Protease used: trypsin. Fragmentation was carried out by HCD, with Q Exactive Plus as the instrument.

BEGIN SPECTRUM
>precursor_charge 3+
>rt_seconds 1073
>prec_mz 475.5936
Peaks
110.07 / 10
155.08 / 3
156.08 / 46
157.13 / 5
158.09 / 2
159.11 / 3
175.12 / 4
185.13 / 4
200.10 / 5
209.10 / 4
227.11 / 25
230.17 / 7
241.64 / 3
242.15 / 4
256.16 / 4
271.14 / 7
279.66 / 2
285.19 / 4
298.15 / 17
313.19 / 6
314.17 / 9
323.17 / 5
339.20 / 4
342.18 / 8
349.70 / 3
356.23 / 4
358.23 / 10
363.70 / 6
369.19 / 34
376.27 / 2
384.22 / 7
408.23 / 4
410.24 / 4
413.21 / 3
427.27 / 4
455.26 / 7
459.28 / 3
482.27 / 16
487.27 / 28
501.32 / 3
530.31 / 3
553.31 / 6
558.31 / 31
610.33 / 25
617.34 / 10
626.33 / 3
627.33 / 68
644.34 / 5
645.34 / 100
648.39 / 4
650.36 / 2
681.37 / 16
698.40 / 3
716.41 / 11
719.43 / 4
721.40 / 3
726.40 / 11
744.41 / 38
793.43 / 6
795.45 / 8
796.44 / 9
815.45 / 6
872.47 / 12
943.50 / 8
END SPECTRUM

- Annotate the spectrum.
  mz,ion
156.08,y1
227.11,y2
298.15,y3
369.19,y4
482.27,y5
241.64,y5^2+
553.31,y6
610.33,y7
681.37,y8
358.23,b1
487.27,b2
558.31,b3
645.34,b4
744.41,b5
815.45,b6
872.47,b7
943.50,b8
209.10,y2-18
627.33,b4-18
726.40,b5-18
459.28,a2
530.31,a3
617.34,a4
716.41,a5
157.13,int(AI-28)
185.13,int(AI)
200.10,int(AGA)
242.15,int(GAI)
256.16,int(AIA)
313.19,int(AGAI)
110.07,imm H
230.17,intact tag

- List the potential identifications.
  1. [TMT6plex]-QEASVAGAIAAAH: confident

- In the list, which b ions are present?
  b1, b2, b3, b4, b5, b6, b7 and b8.